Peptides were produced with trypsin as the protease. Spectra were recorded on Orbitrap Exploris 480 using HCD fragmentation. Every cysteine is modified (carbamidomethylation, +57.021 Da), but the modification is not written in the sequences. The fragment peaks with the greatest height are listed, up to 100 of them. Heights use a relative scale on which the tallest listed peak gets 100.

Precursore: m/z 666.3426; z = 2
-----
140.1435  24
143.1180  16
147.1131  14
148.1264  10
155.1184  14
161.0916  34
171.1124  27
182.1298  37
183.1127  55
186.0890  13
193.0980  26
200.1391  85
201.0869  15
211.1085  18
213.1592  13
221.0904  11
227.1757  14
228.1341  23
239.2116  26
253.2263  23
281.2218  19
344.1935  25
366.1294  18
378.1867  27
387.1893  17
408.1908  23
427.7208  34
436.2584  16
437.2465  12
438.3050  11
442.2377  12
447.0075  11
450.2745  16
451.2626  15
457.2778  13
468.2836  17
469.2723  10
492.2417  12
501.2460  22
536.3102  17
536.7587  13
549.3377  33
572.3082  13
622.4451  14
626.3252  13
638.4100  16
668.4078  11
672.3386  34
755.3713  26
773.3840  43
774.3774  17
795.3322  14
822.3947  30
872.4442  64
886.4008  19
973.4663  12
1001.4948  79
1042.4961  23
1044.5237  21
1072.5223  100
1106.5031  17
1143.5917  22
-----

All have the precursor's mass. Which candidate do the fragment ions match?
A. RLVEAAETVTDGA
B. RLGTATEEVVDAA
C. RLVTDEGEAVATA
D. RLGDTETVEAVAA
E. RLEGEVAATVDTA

Option: D; peptide: RLGDTETVEAVAA. Matches among the b and y ions: 0 for A, 1 for B, 0 for C, 10 for D and 0 for E.

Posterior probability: 99%
Marked peaks: 161.0916: y2 +AA | 442.2377: b4 | 672.3386: b6 +TE | 773.3840: b7 +T | 387.1893: b7^2+ | 872.4442: b8 +V | 1001.4948: b9 +E | 501.2460: b9^2+ | 1072.5223: b10 +A | 536.7587: b10^2+ | 755.3713: b7-18 | 378.1867: b7-18^2+ | 427.7208: b8-18^2+ | 492.2417: b9-18^2+ | 1044.5237: a10